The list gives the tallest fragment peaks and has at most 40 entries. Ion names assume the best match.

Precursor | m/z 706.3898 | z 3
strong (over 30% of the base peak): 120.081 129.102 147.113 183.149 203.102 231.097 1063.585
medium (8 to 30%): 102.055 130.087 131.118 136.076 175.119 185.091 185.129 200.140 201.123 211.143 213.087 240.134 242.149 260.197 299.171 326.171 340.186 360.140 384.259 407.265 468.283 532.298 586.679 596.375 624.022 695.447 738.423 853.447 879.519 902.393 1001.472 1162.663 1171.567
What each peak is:
y1 +K: 147.113
y2 +L: 260.197
y3 +F: 407.265
y6 +MSL: 738.423
y7 +D: 853.447
y9 +PL: 1063.585
y9 2+: 532.298
y10 +V: 1162.663
y15 2+: 879.519
y15 3+: 586.679
b2 +TE: 231.097
b3 +E: 360.140
y1-H2O: 129.102
y1-NH3: 130.087
b2-H2O: 213.087
a2: 203.102
PI-CO internal: 183.149
SL internal: 201.123
PI internal: 211.143
PLD internal: 326.171
EPI internal: 340.186
PIEK internal: 468.283
PIEKK internal: 596.375
PIEKKV internal: 695.447
E immonium: 102.055
F immonium: 120.081
Plausible peptides: {"TEEPIEKKVPLDMSLFLK": "very high"}
Molecular formula: C97H161N21O29S
Calculated mass: 2116.1490 Da
Error: -0.7 ppm
Intensity explained: 77%
Bond coverage: 9 of 17
Protein: Unconventional myosin-Va (Myo5a, Q99104)
Residues: 1140-1157
Protein's organism: Mus musculus
Measured neutral mass: 2116.148 Da

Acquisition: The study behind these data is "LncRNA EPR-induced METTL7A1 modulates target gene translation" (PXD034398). The origin of the sample is Mus musculus. The study examines how the lncRNA EPR induces Mettl7a1 in mouse mammary gland cells and what METTL7A1 does in the cytoplasm. Mass spectrometry identified proteins co-purifying with FLAG-tagged METTL7A1 in NMuMG cells compared with mock cells, pointing to translation initiation factors and RNA-binding proteins. Digestion enzyme: trypsin. Acquisition instrument: Q Exactive.